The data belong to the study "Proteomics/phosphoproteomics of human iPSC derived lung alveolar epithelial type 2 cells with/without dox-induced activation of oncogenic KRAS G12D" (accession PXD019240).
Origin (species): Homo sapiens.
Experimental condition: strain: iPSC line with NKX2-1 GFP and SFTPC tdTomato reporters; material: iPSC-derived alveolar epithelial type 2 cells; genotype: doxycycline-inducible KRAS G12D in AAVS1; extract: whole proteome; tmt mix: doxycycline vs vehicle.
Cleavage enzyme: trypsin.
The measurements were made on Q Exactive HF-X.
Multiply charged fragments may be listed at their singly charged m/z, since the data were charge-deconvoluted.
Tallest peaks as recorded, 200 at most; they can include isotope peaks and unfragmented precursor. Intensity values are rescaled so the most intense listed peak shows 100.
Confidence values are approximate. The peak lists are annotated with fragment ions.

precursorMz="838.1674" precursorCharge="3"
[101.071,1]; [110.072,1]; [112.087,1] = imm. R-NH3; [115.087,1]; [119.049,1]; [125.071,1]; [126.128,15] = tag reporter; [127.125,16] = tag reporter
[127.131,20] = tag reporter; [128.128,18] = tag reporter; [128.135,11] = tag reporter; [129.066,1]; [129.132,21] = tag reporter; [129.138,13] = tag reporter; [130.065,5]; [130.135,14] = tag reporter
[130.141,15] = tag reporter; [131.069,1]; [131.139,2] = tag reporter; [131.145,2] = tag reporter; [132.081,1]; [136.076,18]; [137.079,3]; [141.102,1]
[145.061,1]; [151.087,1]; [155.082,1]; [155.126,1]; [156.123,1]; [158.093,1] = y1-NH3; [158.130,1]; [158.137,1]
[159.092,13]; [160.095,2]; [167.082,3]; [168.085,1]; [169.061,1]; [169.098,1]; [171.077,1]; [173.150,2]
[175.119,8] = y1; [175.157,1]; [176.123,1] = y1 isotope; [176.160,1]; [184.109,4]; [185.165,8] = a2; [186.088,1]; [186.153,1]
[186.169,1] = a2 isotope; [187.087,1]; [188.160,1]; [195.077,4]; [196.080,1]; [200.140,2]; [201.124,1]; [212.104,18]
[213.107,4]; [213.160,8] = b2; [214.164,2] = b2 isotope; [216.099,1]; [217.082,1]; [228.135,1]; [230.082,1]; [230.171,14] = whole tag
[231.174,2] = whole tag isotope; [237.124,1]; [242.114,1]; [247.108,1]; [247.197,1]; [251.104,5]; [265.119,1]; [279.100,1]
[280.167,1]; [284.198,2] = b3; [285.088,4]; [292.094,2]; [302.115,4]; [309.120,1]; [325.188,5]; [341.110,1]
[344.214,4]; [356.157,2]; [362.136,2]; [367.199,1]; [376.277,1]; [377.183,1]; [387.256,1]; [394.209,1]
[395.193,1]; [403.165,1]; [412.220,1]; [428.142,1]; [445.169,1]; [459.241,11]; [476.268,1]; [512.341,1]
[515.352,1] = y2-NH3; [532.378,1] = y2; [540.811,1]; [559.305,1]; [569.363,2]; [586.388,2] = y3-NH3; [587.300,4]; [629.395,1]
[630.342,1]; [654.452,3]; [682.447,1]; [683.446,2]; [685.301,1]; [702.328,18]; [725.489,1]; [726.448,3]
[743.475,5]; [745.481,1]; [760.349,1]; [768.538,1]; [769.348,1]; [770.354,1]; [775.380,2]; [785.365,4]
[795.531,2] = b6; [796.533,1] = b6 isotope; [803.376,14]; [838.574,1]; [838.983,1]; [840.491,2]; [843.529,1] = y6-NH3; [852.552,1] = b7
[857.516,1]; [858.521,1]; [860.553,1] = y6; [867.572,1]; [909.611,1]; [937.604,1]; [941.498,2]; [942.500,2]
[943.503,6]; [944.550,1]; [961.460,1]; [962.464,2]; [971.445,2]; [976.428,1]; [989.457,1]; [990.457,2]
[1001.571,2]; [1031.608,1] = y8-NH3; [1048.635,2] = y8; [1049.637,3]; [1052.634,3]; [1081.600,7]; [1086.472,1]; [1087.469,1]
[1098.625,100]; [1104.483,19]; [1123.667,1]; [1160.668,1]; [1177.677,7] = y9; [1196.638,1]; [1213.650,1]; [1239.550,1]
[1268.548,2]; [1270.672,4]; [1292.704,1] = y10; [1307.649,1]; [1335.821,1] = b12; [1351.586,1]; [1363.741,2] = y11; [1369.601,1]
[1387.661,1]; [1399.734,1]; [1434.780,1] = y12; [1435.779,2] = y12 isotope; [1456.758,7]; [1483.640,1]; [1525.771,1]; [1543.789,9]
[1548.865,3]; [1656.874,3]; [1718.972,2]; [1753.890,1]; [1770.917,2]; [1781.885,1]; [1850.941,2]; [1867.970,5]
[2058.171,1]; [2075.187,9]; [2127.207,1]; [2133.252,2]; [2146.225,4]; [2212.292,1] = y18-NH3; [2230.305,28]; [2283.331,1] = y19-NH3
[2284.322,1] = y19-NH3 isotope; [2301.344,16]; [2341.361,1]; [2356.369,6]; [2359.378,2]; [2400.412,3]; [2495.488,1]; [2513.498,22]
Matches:
1. IVAPGK[TMT6plex]GILAADESTGSIAK[TMT6plex]R (prob. 90%)
Molecular formula: C105[13C]8H196N28[15N]2O33
Mass error: +0.5 ppm
Share of listed intensity explained: 29%
Cleavages seen: 12 of 20
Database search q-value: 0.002
From protein: Fructose-bisphosphate aldolase A (ALDOA, P04075)
Organism: Homo sapiens
Measured neutral mass: 2511.480 Da
Order not shown by the fragments: I1-V2, P4-K6, S14-T15, G16-A19